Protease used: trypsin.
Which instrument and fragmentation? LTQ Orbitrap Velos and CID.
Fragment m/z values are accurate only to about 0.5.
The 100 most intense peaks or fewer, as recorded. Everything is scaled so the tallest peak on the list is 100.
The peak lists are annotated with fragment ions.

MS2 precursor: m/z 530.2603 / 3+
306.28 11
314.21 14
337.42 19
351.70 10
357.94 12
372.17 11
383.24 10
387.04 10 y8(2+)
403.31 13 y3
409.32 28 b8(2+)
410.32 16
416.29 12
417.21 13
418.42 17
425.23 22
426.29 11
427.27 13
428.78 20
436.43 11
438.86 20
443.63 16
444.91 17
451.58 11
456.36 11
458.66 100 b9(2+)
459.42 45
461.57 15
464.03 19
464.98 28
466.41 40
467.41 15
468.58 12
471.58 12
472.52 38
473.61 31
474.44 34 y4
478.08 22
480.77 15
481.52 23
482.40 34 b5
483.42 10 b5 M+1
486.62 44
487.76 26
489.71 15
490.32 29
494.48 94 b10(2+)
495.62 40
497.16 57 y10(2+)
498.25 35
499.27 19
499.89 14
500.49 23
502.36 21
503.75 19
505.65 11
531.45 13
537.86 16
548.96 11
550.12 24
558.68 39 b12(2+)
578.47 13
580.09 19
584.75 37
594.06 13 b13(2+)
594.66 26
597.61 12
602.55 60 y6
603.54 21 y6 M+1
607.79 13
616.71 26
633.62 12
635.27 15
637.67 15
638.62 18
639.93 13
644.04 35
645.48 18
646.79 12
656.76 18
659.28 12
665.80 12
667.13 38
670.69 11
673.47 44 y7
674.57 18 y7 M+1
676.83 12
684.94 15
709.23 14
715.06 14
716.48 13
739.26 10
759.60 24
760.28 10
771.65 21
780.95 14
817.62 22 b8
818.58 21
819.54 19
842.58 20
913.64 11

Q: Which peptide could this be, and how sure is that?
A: HTATADGYVAGAAVER (confidence 0.85)

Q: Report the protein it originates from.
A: S1 RNA-binding domain-containing protein (GOC85_18150, A0A847TTV7), residues 394 to 409 (not unique: other genes encoding it, 3).

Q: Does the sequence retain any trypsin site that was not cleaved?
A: None were missed.